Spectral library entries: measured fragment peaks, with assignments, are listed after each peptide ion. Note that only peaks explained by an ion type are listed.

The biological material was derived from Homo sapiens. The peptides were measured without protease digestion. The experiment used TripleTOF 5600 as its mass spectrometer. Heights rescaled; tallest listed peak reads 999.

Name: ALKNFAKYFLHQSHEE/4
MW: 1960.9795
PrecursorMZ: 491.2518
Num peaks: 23
102.057 227 immonium E
110.073 804 immonium H
120.082 412 immonium F
136.076 227 immonium Y
157.134 510 a2
259.092 571 y2-H2O
333.152 153 int NFA
353.157 173 int HQS
414.165 432 y3
461.252 238 int KNFA
501.188 266 y4
574.328 146 b5
611.245 259 y5-H2O
629.247 247 y5
766.314 530 y6
879.385 159 y7
1189.517 370 y9
1317.629 182 y10
1649.812 142 y13
1657.901 419 a14
1685.901 235 b14
1760.838 230 y14-NH3
1777.858 999 y14
How sure: near certain, 99%

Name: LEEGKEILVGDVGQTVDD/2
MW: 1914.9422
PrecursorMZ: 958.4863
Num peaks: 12
215.136 328 a2
243.140 509 b2
272.123 343 int VGD
444.210 316 int EEGK
449.176 316 y4
557.289 568 b5
670.371 385 b13++
686.340 492 b6
799.430 999 b7
1011.584 804 b9
1183.646 518 b11
1802.864 520 y17
How sure: near certain, 99%

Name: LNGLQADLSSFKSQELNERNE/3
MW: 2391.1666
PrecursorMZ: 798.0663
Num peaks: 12
285.150 679 b3
418.208 337 y3
547.234 293 y4
661.299 315 y5
774.384 999 y6
1118.499 374 y9
1246.599 323 y10
1866.912 402 y16
1977.909 301 y17-NH3
1994.929 451 y17
2165.007 388 y19
2392.191 631 parent
How sure: near certain, 99%

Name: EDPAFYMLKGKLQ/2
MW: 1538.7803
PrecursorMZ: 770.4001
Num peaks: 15
136.075 370 immonium Y
147.080 316 y1
245.078 359 b2
314.214 310 int KGK
316.169 537 int PAF
324.115 432 b3-H2O
342.127 311 b3
395.170 325 b4-H2O
413.154 340 b4
445.263 331 y4
560.236 391 b5
817.502 556 y7
980.558 439 y8
1295.732 999 y11
1539.790 981 parent
How sure: near certain, 99%